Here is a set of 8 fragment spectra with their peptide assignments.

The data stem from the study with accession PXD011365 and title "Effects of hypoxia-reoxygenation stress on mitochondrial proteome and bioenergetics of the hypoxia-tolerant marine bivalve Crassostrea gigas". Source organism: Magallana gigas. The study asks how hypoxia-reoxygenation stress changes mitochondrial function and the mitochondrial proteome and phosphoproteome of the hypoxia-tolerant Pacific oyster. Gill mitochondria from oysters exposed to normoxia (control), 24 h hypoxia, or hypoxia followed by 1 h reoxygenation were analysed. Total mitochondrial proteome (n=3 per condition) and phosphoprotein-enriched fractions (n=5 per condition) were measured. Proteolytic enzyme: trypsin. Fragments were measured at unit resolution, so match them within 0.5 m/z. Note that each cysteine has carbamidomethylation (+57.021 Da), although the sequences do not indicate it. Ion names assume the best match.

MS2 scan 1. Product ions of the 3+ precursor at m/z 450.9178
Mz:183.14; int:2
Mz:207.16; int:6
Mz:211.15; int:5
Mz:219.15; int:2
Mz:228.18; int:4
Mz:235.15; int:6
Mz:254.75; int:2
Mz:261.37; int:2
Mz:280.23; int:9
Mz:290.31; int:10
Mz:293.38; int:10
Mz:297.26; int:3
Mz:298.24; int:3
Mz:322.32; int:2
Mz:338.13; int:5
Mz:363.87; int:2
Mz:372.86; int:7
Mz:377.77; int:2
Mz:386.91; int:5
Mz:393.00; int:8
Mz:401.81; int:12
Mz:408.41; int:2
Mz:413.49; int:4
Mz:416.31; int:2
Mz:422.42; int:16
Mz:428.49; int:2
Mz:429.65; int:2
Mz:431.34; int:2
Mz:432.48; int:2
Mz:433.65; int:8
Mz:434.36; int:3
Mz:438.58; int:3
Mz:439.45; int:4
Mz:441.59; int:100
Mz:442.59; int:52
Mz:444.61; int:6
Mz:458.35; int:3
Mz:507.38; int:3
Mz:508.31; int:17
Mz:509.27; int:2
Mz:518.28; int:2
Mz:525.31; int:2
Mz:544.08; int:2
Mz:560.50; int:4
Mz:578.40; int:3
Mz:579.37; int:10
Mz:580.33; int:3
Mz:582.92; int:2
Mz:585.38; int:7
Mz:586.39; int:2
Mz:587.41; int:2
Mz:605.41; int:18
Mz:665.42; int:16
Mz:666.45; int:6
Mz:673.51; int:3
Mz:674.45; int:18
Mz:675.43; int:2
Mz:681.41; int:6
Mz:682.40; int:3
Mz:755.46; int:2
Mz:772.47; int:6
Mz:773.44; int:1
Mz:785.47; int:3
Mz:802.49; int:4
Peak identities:
ion	m/z
y2+ +YR	338.13
y4+ +GL	508.31
y5+ +A	579.37
y5++	290.31
b7+	673.51
b8+ +V	772.47
b8++	386.91
b9++ +A	422.42
b11++ +GL	507.38
b10-H2O++	441.59
y4+ iso1	509.27
y5+ iso1	580.33
b8+ iso1	773.44
Proposed sequence: KTIASDGVAGLYR
P(correct): 0.90
Backbone bonds with an ion: 4 of 12
Residues the ladder does not order: K1-G7, G10-L11, Y12-R13

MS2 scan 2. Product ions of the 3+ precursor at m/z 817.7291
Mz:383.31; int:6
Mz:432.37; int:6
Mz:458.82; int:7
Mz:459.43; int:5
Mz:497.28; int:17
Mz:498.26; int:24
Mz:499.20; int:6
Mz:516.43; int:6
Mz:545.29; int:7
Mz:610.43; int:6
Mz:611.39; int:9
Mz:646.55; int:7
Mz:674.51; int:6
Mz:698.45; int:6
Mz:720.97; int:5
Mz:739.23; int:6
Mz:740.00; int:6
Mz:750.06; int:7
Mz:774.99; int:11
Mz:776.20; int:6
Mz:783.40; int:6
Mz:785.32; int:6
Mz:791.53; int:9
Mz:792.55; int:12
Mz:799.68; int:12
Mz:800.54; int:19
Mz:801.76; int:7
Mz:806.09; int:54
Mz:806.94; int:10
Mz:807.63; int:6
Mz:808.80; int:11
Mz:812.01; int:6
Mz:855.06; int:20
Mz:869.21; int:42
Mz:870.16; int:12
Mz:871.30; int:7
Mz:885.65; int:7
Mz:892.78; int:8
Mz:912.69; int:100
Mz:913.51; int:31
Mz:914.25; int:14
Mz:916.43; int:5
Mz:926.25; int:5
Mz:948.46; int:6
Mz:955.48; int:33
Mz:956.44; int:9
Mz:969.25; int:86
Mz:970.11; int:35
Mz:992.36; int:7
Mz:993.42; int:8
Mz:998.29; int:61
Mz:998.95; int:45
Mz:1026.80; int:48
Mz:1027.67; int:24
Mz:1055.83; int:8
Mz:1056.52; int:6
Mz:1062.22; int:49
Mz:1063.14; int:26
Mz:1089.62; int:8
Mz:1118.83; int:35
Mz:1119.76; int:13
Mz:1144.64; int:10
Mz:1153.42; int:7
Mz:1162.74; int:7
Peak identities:
ion	m/z
y3+ +REK	432.37
y4+ +I	545.29
y5+ +E	674.51
y7+ +LE	916.43
y7++	458.82
y8++ +D	516.43
y13++	774.99
y15++ +ST	869.21
y16++ +S	912.69
y17++ +L	969.25
y18++ +D	1026.80
y19++ +A	1062.22
y20++ +I	1118.83
b5-H2O+	497.28
b5-NH3+	498.26
b6-NH3+	611.39
b5-NH3+ iso1	499.20
Proposed sequence: QSIADLSSTATTEDDLEEIREK
P(correct): 0.99
Backbone bonds with an ion: 12 of 21
Residues the ladder does not order: Q1-S2, S8-T9, A10-D14, L16-E17, R20-K22

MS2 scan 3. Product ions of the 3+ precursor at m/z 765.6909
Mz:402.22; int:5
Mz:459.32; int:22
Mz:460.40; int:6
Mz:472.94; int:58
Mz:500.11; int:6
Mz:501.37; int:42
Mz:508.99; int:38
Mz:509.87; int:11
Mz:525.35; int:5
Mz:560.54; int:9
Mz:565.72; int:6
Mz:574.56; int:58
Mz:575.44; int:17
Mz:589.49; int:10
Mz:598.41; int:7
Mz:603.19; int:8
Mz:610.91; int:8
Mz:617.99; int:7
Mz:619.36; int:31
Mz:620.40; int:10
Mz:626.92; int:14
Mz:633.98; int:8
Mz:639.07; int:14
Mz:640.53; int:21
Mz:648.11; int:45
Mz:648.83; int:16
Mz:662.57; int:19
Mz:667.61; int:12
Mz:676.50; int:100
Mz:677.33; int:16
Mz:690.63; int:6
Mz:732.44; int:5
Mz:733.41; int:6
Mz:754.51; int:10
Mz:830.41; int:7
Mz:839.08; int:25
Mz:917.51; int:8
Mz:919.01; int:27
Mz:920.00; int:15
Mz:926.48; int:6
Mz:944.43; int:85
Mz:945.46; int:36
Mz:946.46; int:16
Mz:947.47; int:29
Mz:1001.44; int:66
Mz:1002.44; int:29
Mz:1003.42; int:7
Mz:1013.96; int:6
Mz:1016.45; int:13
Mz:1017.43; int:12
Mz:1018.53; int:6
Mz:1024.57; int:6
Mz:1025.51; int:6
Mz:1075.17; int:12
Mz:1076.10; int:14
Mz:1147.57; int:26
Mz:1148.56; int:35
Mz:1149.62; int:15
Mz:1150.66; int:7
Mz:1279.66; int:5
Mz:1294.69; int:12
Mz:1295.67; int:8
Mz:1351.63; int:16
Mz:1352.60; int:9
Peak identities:
ion	m/z
y4+	402.22
y6+ +CG	619.36
y7+ +I	732.44
y9+ +PD	944.43
y9++	472.94
y10+ +G	1001.44
y10++	501.37
y11+ +F	1148.56
y12+ +M	1279.66
y12++	640.53
b8+	917.51
b9+ +V	1016.45
b9++	508.99
b10+ +M	1147.57
b11+ +F	1294.69
b11++	648.11
b12+ +G	1351.63
b12++	676.50
b15++ +PDI	839.08
b16++ +C	919.01
b17++ +G	947.47
b19++ +PG	1024.57
b20++ +T	1075.17
y9-H2O+	926.48
y14-H2O++	754.51
y19-H2O++	1013.96
b11-H2O++	639.07
b12-H2O++	667.61
y5+ or b8++	459.32
b10++ or y11++	574.56
y6+ iso1	620.40
y9+ iso1	945.46
y10+ iso1	1002.44
y11+ iso1	1149.62
b11+ iso1	1295.67
b12+ iso1	1352.60
Proposed sequence: LHGDSPYFVMFGPDICGPGTK
P(correct): 0.99
Backbone bonds with an ion: 11 of 20
Residues the ladder does not order: L1-F8, P13-D14, P18-G19

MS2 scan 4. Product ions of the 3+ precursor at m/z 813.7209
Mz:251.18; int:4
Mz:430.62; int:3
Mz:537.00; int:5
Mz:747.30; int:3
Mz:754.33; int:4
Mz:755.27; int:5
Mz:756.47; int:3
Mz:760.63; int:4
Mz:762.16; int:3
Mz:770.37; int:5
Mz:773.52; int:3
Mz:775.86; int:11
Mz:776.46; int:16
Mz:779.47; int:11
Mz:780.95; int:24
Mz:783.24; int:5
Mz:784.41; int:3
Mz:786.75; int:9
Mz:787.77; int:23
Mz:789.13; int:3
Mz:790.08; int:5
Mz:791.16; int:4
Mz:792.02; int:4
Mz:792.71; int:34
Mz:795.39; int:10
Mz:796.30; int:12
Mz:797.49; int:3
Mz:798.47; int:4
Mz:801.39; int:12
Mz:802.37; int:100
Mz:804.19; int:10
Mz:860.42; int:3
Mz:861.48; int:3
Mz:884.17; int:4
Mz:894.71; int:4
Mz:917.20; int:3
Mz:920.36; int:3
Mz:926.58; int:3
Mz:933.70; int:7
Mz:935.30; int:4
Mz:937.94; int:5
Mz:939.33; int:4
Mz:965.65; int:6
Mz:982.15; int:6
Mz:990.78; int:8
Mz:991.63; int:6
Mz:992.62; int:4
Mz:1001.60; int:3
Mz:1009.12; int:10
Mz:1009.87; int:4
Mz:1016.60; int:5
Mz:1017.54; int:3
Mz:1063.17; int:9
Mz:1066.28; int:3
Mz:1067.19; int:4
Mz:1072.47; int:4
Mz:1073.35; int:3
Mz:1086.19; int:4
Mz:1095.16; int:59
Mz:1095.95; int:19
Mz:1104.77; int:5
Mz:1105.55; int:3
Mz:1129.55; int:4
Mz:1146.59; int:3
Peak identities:
ion	m/z
y7+	747.30
y8+ +I	860.42
y10+ +PD	1072.47
y11+ +G	1129.55
y17++	965.65
y18++ +S	1009.12
y20++ +GD	1095.16
y21+++ +H	776.46
b2+ +LH	251.18
b7+	770.37
b9+ +FV	1016.60
b9+ iso1	1017.54
y10+ iso1	1073.35
Proposed sequence: LHGDSPYFVM[Oxidation]FGPDICGPGTKK
P(correct): 0.99
Backbone bonds with an ion: 10 of 21
Residues the ladder does not order: G3-D4, P6-Y7, F8-V9, M10-F11, P13-D14, C16-K22

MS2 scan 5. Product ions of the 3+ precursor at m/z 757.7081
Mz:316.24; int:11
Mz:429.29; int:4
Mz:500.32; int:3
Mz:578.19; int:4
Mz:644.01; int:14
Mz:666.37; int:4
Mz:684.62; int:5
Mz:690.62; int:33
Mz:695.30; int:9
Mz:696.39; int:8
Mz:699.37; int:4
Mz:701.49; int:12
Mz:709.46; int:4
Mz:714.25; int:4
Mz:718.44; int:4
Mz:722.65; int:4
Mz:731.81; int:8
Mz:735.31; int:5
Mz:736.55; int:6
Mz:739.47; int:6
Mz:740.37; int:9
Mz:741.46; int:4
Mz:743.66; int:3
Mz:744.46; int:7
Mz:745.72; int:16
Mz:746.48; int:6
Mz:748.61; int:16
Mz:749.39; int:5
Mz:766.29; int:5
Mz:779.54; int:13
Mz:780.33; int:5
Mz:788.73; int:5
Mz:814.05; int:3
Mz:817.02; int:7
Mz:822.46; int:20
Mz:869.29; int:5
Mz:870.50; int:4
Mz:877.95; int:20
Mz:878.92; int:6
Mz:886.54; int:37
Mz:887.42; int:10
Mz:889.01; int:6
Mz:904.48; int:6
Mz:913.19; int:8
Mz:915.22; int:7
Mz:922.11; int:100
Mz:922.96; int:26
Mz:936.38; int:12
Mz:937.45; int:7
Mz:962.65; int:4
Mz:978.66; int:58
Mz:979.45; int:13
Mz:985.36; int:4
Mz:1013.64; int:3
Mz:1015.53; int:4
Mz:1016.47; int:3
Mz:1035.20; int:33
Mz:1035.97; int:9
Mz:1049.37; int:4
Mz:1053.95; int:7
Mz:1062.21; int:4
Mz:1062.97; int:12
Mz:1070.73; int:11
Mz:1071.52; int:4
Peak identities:
ion	m/z
y13++	644.01
y14++ +D	701.49
y16++ +EL	822.46
y17++ +Q	886.54
y18++ +A	922.11
y19++ +L	978.66
y20++ +L	1035.20
y20+++	690.62
y21++ +A	1070.73
b3+ +MAL	316.24
b4+ +L	429.29
b5+ +A	500.32
b9+	985.36
b21++	1062.97
b7-H2O+	739.47
b7-NH3+	740.37
b7-NH3+ iso1	741.46
Proposed sequence: MALLAQELDGTCTGEHGIGLGK
P(correct): 0.90
Backbone bonds with an ion: 9 of 21
Residues the ladder does not order: E7-L8, G10-G21

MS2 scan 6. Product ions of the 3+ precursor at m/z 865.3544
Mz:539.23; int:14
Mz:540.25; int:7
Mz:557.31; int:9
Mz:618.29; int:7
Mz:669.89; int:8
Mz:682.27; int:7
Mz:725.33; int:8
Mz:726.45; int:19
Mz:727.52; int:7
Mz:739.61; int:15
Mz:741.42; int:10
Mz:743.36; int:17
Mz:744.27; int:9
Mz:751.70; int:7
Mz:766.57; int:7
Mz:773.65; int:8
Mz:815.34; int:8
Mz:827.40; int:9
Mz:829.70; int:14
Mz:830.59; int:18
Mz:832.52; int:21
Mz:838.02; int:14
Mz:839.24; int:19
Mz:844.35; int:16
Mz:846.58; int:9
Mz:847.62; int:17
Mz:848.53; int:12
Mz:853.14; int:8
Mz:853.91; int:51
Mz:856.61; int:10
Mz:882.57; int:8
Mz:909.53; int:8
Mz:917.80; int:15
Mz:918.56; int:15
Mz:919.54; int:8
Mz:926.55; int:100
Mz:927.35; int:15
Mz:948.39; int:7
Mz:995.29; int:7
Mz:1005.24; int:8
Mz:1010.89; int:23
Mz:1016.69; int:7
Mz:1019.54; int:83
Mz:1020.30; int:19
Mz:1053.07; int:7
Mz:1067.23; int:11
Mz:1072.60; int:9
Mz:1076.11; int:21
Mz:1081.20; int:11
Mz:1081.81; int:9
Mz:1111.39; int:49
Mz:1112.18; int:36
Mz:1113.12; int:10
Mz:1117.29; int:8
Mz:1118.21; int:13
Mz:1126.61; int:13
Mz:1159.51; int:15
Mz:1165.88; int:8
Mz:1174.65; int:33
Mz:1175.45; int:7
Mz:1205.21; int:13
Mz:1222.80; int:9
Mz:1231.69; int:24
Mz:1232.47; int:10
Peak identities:
ion	m/z
y8+	948.39
y11++ +DGD	618.29
y12++ +Q	682.27
y13++ +N	739.61
y15++ +DA	832.52
y17++ +TS	926.55
y18++ +W	1019.54
y19++ +L	1076.11
y20++ +T	1126.61
b5+	557.31
b6+ +W	743.36
b7+ +T	844.35
b19++	1081.81
b21++ +GE	1174.65
b5-H2O+	539.23
b6-H2O+	725.33
b7-NH3+	827.40
b19-H2O++	1072.60
b22++ or b11+	1231.69
b6+ iso1	744.27
Proposed sequence: DNLTLWTSDANQDGDDDREGENN
P(correct): 0.99
Backbone bonds with an ion: 12 of 22
Residues the ladder does not order: D1-L3, D9-A10, D13-D15, D16-E19, G20-E21

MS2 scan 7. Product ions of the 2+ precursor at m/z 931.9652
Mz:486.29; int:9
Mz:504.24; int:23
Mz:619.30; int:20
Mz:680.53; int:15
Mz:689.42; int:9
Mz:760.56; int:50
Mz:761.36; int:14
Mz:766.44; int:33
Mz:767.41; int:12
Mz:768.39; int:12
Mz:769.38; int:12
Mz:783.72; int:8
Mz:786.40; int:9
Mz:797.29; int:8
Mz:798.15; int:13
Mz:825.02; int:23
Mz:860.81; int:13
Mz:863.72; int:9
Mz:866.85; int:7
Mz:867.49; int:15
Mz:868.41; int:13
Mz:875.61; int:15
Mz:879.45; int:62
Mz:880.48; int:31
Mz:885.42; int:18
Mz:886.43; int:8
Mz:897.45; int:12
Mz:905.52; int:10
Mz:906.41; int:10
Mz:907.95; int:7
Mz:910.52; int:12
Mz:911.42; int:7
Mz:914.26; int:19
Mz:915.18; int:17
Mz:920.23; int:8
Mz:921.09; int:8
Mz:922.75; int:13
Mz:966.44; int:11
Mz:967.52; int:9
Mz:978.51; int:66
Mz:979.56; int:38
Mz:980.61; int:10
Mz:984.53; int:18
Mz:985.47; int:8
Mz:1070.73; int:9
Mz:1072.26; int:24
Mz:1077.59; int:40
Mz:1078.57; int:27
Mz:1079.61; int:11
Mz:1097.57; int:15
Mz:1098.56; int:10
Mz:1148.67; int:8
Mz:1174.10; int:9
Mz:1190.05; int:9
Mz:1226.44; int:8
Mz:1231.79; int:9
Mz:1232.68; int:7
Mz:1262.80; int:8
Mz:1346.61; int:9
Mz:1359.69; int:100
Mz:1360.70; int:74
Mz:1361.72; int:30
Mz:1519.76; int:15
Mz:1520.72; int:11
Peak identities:
ion	m/z
y5+	619.30
y6+ +F	766.44
y7+ +L	879.45
y8+ +V	978.51
y9+ +V	1077.59
y10+ +A	1148.67
y11+ +N	1262.80
y12+ +P	1359.69
y12++	680.53
y13+ +C	1519.76
y13++	760.56
y14++ +E	825.02
y15++ +T	875.61
b7+	786.40
b8+ +V	885.42
b9+ +V	984.53
b10+ +L	1097.57
b7-H2O+	768.39
b8-H2O+	867.49
b9-H2O+	966.44
y4-H2O+ or b4-H2O+	486.29
b4+ or y4+	504.24
y6+ iso1	767.41
y7+ iso1	880.48
b8+ iso1	886.43
y8+ iso1	979.56
b9+ iso1	985.47
y9+ iso1	1078.57
b10+ iso1	1098.56
y12+ iso1	1360.70
y13+ iso1	1520.72
Proposed sequence: LTECPNAVVLFDEVEK
P(correct): 0.99
Backbone bonds with an ion: 11 of 15
Residues the ladder does not order: D12-K16

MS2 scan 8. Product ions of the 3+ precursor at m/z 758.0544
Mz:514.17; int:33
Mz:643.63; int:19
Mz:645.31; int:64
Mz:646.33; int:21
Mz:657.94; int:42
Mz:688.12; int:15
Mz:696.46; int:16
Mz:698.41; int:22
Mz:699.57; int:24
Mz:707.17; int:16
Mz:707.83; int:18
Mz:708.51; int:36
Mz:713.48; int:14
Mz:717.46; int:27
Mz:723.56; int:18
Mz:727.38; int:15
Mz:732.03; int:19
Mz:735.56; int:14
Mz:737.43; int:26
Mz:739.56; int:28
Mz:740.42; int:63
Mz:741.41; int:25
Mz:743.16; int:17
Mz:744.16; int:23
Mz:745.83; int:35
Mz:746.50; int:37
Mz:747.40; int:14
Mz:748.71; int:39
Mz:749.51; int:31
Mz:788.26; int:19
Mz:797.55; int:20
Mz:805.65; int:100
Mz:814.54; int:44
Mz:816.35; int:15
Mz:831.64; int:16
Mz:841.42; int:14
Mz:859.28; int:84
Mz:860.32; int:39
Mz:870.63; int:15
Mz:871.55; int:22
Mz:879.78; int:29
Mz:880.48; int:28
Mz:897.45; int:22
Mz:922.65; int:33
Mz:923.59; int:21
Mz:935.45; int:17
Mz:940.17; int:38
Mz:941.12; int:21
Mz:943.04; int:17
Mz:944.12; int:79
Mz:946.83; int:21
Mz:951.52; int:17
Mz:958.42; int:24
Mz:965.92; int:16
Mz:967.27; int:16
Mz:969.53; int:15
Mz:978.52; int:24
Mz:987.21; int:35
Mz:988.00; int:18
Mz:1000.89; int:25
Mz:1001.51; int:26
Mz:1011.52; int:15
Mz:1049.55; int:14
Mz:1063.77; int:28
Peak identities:
ion	m/z
y4+	514.17
y5+ +M	645.31
y7+ +TI	859.28
y16++	951.52
b15++	814.54
b16++ +M	879.78
b17++ +Q	944.12
b18++ +N	1000.89
b19++ +P	1049.55
y11++ or b12++	657.94
y8+ or b9+	958.42
y5+ iso1	646.33
y7+ iso1	860.32
Proposed sequence: AGELSEEEIDKIVTIMQNPR
P(correct): 0.90
Backbone bonds with an ion: 7 of 19
Residues the ladder does not order: A1-L4, S5-V13, T14-I15